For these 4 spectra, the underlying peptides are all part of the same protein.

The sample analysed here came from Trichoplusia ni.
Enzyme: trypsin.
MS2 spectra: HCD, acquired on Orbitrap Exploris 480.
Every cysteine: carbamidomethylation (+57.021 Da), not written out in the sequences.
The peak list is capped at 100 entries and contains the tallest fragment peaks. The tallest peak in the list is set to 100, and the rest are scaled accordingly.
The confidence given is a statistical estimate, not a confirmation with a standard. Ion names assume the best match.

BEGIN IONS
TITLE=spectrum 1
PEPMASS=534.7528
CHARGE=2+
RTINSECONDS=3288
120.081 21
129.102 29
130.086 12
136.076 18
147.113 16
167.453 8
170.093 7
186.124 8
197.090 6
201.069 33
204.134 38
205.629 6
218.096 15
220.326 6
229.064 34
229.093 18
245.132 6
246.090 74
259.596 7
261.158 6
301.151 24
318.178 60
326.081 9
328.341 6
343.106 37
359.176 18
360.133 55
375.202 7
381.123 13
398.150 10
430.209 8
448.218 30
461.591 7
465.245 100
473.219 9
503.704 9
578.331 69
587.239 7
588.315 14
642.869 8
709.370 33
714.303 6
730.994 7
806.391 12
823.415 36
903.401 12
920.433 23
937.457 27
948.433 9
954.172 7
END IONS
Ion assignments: 120.081 immonium F; 129.102 y1-H2O+; 130.086 y1-NH3+; 147.113 y1+; 186.124 y2-H2O+; 204.134 y2+; 218.096 a2+; 229.064 b2-NH3+; 229.093 int NN; 245.132 int MI; 246.090 b2+; 261.158 int IF; 301.151 y3-NH3+; 318.178 y3+; 343.106 b3-NH3+; 359.176 int NMI; 360.133 b3+; 375.202 int IFN; 448.218 y4-NH3+; 465.245 y4+; 473.219 int NNMI; 578.331 y5+; 709.370 y6+; 806.391 y7-NH3+; 823.415 y7+; 920.433 y8-NH3+; 937.457 y8+
Peptide: MNNMIFNGK
Chance of being right: 99%

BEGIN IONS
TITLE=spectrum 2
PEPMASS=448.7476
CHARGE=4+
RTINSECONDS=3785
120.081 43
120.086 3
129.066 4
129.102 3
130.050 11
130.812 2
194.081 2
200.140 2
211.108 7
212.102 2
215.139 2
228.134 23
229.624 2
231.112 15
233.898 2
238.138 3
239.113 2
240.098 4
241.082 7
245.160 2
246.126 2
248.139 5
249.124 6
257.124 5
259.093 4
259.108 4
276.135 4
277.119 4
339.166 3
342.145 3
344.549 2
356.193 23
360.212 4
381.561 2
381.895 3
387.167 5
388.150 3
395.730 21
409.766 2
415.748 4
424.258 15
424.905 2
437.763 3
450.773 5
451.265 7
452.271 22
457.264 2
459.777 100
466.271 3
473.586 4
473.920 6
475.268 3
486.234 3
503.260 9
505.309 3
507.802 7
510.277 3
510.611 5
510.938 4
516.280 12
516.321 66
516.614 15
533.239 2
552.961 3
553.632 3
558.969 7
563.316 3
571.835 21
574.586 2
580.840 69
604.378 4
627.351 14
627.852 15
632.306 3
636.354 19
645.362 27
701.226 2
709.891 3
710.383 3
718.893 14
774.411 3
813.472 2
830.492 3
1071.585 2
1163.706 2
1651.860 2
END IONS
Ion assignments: 120.081 immonium F; 129.102 y1-H2O+; 200.140 a2+; 211.108 b2-NH3+; 228.134 b2+; 241.082 int EE-H2O; 248.139 int QF-CO; 249.124 int FE-CO; 257.124 int QQ; 259.093 int EE; 259.108 int FE-H2O; 276.135 int QF; 277.119 int FE; 339.166 b3-NH3+; 344.549 y9+++; 356.193 b3+; 415.748 y7-NH3++; 424.258 y7++; 450.773 y8-H2O++; 451.265 y8-NH3++; 459.777 y8++; 475.268 a4+; 486.234 b4-NH3+; 503.260 b4+; 505.309 y4+; 507.802 y9-NH3++; 516.321 y9++; 533.239 int QQFE; 571.835 y10-H2O++; 580.840 y10++; 604.378 y5+; 632.306 b5+; 636.354 y11-H2O++; 645.362 y11++; 709.891 y12-H2O++; 710.383 y12-NH3++; 718.893 y12++; 774.411 y13-NH3++
Peptide: VQQFEELASRVTRTK
Chance of being right: 99%

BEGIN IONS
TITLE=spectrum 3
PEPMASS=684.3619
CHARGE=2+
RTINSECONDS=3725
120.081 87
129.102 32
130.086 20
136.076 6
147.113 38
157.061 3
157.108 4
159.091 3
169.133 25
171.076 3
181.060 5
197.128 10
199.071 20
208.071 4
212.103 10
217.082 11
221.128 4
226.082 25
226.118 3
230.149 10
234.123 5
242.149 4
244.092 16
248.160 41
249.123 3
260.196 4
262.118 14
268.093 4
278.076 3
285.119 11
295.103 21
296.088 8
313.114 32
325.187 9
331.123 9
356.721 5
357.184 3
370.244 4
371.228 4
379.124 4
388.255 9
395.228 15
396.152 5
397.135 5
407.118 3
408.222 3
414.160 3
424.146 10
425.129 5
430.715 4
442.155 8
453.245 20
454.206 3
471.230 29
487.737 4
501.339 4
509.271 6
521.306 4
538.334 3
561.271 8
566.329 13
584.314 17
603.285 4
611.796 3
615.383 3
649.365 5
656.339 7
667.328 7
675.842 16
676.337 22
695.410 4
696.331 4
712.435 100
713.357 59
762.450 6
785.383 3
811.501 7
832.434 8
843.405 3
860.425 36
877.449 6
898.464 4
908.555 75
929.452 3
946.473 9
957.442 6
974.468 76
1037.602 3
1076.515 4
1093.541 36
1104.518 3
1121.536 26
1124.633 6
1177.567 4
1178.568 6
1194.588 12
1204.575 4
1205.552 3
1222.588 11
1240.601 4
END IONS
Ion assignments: 129.102 y1-H2O+; 130.086 y1-NH3+; 147.113 y1+; 226.082 b2-H2O+; 244.092 b2+; 260.196 y2+; 313.114 b3-H2O+; 325.187 int PNI; 331.123 b3+; 356.721 y6++; 370.244 y3-H2O+; 371.228 y3-NH3+; 388.255 y3+; 408.222 int PVPN; 442.155 b4-H2O+; 453.245 int PNIQ; 501.339 y4+; 521.306 int PVPNI; 566.329 int PNIQI; 615.383 y5+; 649.365 int PVPNIQ; 675.842 precursor-NH3++; 695.410 y6-NH3+; 712.435 y6+; 811.501 y7+; 908.555 y8+; 1037.602 y9+; 1124.633 y10+; 1204.575 b11-NH3+
Peptide: ENSEPVPNIQIK
Chance of being right: 99%

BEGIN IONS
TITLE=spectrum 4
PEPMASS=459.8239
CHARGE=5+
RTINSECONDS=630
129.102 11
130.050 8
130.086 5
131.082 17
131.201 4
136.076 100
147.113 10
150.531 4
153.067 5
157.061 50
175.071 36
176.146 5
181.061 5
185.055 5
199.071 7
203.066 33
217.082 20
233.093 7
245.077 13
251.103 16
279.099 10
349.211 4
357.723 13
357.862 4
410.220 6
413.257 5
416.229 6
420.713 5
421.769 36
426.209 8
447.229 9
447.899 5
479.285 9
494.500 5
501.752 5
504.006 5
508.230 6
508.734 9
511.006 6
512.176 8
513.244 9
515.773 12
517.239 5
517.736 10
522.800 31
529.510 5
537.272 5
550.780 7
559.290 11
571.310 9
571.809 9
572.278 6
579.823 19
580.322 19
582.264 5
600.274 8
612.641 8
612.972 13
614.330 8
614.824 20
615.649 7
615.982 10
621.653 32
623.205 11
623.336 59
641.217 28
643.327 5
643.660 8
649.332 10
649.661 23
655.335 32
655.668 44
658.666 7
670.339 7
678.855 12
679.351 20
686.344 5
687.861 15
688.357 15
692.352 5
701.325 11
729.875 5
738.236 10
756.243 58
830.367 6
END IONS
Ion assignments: 129.102 y1-H2O+; 130.086 y1-NH3+; 147.113 y1+; 175.071 a2+; 185.055 b2-H2O+; 203.066 b2+; 349.211 y6-NH3++; 357.723 y6++; 413.257 y7-NH3++; 421.769 y7++; 479.285 y8++; 522.800 y9++; 571.310 y10-NH3++; 571.809 y10-NH3++ isotope; 579.823 y10++; 580.322 y10++ isotope; 614.330 y11-H2O++; 614.824 y11-NH3++; 621.653 y17+++; 623.336 y11++; 655.335 y18+++; 655.668 y18+++ isotope; 678.855 y12-H2O++; 679.351 y12-NH3++; 687.861 y12++; 688.357 y12++ isotope; 729.875 y13-NH3++
Peptide: SDETGRSSTESNSDKPRRASK
Chance of being right: 99%

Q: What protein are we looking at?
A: Inner centromere protein A isoform X1 (LOC113502905, A0A7E5WIE1).

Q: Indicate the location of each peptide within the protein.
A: SDETGRSSTESNSDKPRRASK (88-108), ENSEPVPNIQIK (172-183), VQQFEELASRVTRTK (508-522), MNNMIFNGK (556-564).

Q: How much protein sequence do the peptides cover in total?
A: 57 of 873 residues; coverage 7%.